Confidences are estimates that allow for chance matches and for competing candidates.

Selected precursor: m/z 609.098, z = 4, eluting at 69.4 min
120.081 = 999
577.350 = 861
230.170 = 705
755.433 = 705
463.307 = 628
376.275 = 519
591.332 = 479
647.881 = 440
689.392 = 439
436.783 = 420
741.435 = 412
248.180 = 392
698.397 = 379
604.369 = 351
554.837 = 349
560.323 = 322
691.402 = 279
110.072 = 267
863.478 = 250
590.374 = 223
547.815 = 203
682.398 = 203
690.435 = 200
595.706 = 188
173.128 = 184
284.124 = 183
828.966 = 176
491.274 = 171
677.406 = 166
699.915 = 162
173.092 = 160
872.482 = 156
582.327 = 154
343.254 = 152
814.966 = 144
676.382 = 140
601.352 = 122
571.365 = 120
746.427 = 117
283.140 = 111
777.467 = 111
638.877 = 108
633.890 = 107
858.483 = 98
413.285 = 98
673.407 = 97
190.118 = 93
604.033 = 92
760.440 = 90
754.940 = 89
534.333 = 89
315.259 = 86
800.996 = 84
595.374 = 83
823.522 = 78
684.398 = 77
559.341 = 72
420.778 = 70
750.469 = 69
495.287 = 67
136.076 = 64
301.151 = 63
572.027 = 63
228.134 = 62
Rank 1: [TMT6plex]-IVELRPGNVSSQFSLNSK[TMT6plex], 99%
Modifications: a TMT 6/10/11-plex tag on the N-terminus and a TMT 6/10/11-plex tag on K18; Formula: C102[13C]8H183N27[15N]2O32; Calculated mass: 2432.3793 Da; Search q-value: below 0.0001; Protein's organism: Equus caballus
Annotation:
120.081 = 999 "immonium F"
577.350 = 861 "y3"
230.170 = 705 "tag ion"
755.433 = 705 "b12++"
463.307 = 628 "y2"
376.275 = 519 "y1"
591.332 = 479 "n/a"
647.881 = 440 "b10++"
689.392 = 439 "n/a"
436.783 = 420 "n/a"
741.435 = 412 "n/a"
248.180 = 392 "n/a"
698.397 = 379 "n/a"
604.369 = 351 "b9++"
554.837 = 349 "b8++"
560.323 = 322 "y3-NH3"
691.402 = 279 "b11++"
110.072 = 267 "n/a"
863.478 = 250 "b14-H2O++"
590.374 = 223 "n/a"
547.815 = 203 "n/a"
682.398 = 203 "b11-H2O++"
690.435 = 200 "y4"
595.706 = 188 "n/a"
173.128 = 184 "n/a"
284.124 = 183 "n/a"
828.966 = 176 "b13++"
491.274 = 171 "n/a"
677.406 = 166 "n/a"
699.915 = 162 "n/a"
173.092 = 160 "n/a"
872.482 = 156 "b14++"
582.327 = 154 "n/a"
343.254 = 152 "b1"
814.966 = 144 "n/a"
676.382 = 140 "n/a"
601.352 = 122 "n/a"
571.365 = 120 "b3"
746.427 = 117 "b12-H2O++"
283.140 = 111 "int(NVS-H2O)"
777.467 = 111 "y5"
638.877 = 108 "b10-H2O++"
633.890 = 107 "n/a"
858.483 = 98 "n/a"
413.285 = 98 "n/a"
673.407 = 97 "y4-NH3"
190.118 = 93 "n/a"
604.033 = 92 "n/a"
760.440 = 90 "y5-NH3"
754.940 = 89 "n/a"
534.333 = 89 "n/a"
315.259 = 86 "a1"
800.996 = 84 "n/a"
595.374 = 83 "n/a"
823.522 = 78 "b5-NH3"
684.398 = 77 "n/a"
559.341 = 72 "y3-H2O"
420.778 = 70 "b5++"
750.469 = 69 "n/a"
495.287 = 67 "n/a"
136.076 = 64 "n/a"
301.151 = 63 "int(NVS)"
572.027 = 63 "n/a"
228.134 = 62 "int(LN)"

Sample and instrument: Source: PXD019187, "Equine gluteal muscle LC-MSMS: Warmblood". The sample material stems from Equus caballus. Sample details: strain: Warmblood; material: gluteus medius muscle; mixed groups: myofibrillar myopathy and control horses in one TMT10 set; extract: RIPA buffer protein extract, tryptic peptides. The enzyme used for digestion was trypsin. What were the spectra measured on? Q Exactive HF.